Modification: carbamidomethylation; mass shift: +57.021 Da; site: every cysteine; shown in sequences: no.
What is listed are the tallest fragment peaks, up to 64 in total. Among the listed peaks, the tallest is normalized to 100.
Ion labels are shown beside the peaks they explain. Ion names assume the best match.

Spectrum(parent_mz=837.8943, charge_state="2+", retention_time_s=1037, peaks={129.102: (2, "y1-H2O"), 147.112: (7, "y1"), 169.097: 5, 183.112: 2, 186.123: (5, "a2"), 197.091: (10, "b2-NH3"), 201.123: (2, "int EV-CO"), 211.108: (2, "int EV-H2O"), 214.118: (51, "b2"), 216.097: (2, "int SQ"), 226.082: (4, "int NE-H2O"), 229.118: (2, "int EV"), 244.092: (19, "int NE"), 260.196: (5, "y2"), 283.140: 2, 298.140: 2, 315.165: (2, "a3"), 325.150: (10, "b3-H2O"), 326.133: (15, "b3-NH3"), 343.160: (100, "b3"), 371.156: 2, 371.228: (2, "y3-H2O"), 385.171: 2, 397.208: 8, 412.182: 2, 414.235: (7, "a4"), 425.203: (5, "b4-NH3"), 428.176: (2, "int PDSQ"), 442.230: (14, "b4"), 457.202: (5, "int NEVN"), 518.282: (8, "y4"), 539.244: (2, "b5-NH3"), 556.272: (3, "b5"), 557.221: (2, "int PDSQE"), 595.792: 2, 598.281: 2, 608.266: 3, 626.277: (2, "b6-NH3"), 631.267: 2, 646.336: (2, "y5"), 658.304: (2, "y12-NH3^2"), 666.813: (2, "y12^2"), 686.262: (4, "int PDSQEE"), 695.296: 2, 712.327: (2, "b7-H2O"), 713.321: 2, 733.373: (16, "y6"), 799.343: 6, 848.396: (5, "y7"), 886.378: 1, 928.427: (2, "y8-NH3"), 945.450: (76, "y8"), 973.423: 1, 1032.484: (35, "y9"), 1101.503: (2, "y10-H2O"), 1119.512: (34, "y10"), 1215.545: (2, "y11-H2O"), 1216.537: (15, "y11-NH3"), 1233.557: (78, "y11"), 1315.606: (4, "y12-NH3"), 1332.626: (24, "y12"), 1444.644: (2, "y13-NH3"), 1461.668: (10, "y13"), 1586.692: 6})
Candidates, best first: {"VNEVNSSPDSQEELK": 0.98}
PTMs: none; Precursor error: -0.2 ppm; Share of listed intensity explained: 92%; Cleavages seen: 12 of 14; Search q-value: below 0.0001; Protein match: Uncharacterized protein (NEZAVI_LOCUS4152, A0A9P0EEJ1); Residues: 157-171; Organism: Nezara viridula; Observed mass: 1673.774 Da; Order not shown by the fragments: V1-N2

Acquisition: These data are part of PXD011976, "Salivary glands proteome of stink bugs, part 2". Organism of origin: Nezara viridula. The sample: material: salivary glands; sex and stage: mature female; extract: soluble protein extract, trypsin digest. Digestion enzyme: trypsin. Instrument for these spectra: Q Exactive Plus.